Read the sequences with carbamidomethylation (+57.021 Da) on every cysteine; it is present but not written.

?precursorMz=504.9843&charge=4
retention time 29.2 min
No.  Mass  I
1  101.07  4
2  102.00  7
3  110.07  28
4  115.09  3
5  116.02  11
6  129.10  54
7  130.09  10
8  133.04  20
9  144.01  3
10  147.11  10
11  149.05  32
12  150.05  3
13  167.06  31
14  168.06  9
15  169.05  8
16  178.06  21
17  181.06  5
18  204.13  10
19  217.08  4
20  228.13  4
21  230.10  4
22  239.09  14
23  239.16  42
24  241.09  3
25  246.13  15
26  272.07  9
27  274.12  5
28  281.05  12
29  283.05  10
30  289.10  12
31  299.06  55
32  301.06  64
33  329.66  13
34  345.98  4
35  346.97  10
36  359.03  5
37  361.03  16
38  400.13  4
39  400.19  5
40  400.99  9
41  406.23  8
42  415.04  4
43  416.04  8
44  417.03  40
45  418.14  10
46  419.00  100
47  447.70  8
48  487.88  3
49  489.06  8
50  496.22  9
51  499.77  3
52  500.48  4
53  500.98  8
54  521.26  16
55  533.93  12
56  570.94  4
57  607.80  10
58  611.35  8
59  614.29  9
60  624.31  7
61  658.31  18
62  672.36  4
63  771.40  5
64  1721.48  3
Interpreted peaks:
101.07  Imm-Q
110.07  Imm-H
129.10  y1-H2O
130.09  y1-NH3
133.04  a1
147.11  y1
204.13  y2
272.07  b2-NH3
289.10  b2
329.66  y6++
400.13  b3-H2O
406.23  y4
418.14  b3
499.77  y9++
500.48  p-H2O++++
521.26  y5
533.93  y14+++
607.80  y11++
658.31  y6
771.40  y7
First choice: CQEPCKDTVQIHDTTGK (prob. 99%)
Chemical formula: C81H133N25O31S2
Intensity explained: 29%
Backbone bonds with an ion: 10 of 16
Taxon: Felis catus
Stretches of unproven order: C1-Q2, P4-K6, D7-T8, V9-Q10

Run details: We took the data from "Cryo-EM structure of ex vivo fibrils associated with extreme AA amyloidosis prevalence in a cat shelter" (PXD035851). The sample is from Felis catus. Kidney amyloid fibrils extracted by collagenase digestion, Tris-EDTA homogenisation and water extraction; urea/DTT solubilised, alkylated, trypsin digested, C18 cleanup; nanoLC C18 70 min gradient, Q Exactive positive mode, top-10 HCD DDA. Experimental condition: strain: domestic short hair; material: kidney; health: AA amyloidosis with renal failure; setting: animal shelter. The peptides result from digestion with trypsin. Instrument and fragmentation method: Q Exactive, HCD.